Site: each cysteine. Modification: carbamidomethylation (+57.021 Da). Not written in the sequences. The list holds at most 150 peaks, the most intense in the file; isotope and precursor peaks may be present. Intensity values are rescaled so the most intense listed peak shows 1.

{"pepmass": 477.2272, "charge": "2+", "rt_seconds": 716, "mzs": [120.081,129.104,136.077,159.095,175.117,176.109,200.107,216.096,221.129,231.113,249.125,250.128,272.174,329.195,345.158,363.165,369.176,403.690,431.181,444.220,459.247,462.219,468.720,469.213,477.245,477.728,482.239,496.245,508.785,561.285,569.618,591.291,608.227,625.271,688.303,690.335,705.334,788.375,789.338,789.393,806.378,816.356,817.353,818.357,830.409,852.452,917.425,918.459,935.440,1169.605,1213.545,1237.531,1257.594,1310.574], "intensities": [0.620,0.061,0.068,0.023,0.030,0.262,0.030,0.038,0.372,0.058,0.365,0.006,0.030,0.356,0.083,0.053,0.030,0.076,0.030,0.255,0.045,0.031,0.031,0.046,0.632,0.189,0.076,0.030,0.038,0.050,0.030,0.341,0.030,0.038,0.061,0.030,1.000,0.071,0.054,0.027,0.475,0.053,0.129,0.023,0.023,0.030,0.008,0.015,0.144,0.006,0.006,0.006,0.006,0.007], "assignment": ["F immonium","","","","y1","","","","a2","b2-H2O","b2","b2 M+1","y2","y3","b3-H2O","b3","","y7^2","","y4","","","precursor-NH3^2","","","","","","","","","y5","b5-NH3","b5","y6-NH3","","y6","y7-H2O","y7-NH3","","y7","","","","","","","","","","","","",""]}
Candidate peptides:
#1 FTNFDGPR (confidence 99%)
Mods: none
Precursor error: -0.5 ppm
Observed mass: 952.440 Da

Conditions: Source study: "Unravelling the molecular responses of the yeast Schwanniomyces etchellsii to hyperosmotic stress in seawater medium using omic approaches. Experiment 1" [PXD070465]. The proteins had been digested by trypsin. The mass spectrometer used for acquisition was TripleTOF 6600+.